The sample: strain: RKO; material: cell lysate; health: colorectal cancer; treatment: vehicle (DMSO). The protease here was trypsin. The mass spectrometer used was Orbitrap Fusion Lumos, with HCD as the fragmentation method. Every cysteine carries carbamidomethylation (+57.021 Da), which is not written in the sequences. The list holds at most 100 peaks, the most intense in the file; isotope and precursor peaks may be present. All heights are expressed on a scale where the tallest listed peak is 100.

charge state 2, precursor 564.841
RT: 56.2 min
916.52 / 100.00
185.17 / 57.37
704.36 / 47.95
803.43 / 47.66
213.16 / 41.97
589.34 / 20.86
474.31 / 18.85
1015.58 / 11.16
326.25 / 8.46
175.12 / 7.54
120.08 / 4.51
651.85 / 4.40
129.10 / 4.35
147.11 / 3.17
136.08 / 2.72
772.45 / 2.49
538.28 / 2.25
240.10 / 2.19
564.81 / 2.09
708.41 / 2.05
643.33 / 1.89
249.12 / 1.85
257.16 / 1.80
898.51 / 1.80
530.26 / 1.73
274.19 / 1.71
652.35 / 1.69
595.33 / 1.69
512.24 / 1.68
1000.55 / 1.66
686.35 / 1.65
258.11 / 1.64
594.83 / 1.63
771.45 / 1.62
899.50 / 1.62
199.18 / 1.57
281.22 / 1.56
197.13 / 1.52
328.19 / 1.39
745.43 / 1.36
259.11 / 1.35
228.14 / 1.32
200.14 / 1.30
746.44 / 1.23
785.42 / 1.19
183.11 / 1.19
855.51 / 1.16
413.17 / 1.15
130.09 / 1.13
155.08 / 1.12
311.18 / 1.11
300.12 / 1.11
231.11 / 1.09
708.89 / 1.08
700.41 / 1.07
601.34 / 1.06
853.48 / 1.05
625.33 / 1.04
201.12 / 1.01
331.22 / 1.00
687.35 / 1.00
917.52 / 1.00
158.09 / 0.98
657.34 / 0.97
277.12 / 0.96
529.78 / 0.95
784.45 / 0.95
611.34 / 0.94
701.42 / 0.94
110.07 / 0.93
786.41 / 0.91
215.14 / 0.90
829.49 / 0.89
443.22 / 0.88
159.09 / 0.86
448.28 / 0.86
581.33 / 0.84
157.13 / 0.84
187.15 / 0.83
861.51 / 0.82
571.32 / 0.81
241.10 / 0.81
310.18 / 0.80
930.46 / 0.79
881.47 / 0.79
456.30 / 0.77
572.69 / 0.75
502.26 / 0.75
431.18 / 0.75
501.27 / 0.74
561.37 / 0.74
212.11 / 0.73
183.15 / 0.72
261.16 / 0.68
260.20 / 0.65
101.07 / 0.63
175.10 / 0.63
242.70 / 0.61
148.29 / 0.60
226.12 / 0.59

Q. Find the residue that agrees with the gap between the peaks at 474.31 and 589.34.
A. Peak-to-peak difference 115.03; matches aspartate (D), residue mass 115.03.

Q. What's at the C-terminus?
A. It is arginine (R).

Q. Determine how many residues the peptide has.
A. It contains 10 residues.

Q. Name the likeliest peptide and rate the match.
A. IVLVDDSIVR
How sure: very strong, 99%

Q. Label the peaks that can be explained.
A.
ion	m/z
y8	916.52
a2	185.17
y6	704.36
y7	803.43
b2	213.16
y5	589.34
y4	474.31
y9	1015.58
b3	326.25
y1	175.12
y2-NH3	257.16
y8-H2O	898.51
y2	274.19
y6-H2O	686.35
y8-NH3	899.50
int LVD	328.19
y7-H2O	785.42
int SI-H2O	183.11
int SI	201.12
y8+i	917.52
y1-NH3	158.09
int LVDD	443.22
y4-H2O	456.30
int DDSI	431.18

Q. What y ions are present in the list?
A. y1, y2, y4, y5, y6, y7, y8 and y9.

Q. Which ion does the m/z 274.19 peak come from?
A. At m/z 274.19: y2, corresponding to the last 2 residues (VR), charge 1+.